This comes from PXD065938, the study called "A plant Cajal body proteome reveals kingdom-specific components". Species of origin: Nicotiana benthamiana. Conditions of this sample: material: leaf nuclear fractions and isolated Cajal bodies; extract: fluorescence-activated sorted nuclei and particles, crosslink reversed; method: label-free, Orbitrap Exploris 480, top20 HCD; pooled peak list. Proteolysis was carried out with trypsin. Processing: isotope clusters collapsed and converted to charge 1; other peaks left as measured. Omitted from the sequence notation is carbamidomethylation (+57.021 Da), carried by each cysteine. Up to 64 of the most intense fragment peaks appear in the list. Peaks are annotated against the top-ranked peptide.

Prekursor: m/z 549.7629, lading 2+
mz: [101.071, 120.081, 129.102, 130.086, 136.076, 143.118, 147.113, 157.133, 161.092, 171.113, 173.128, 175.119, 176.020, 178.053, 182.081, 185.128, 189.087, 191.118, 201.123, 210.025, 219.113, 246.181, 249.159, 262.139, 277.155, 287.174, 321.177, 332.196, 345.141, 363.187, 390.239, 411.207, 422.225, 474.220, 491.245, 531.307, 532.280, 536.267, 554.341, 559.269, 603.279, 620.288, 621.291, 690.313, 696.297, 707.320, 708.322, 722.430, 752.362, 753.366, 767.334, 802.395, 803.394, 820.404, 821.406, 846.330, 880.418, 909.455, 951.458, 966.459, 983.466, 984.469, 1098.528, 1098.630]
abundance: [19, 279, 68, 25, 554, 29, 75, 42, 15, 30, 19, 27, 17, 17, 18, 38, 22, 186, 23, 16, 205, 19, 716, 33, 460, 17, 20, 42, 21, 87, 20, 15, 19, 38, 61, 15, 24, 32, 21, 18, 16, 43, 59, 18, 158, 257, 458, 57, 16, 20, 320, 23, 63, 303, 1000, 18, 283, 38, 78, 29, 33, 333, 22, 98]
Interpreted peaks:
ion	m/z
y1+ +K	147.113
y3+ +SS	321.177
y4+ +T	422.225
y5+ +N	536.267
y6+ +C	696.297
y7+ +A	767.334
y8+ +L	880.418
y9+ +A	951.458
b2+ +FA	219.113
b3+ +L	332.196
y1-H2O+	129.102
y1-NH3+	130.086
a2+	191.118
p+	1098.528
F immonium	120.081
Peptide: FALACNTSSK, highly likely
Theoretical neutral mass: 1097.5175 Da; Matched intensity: 25%; Bond coverage: 8 of 9; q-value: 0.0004; Observed mass: 1097.511 Da; Residues the ladder does not order: none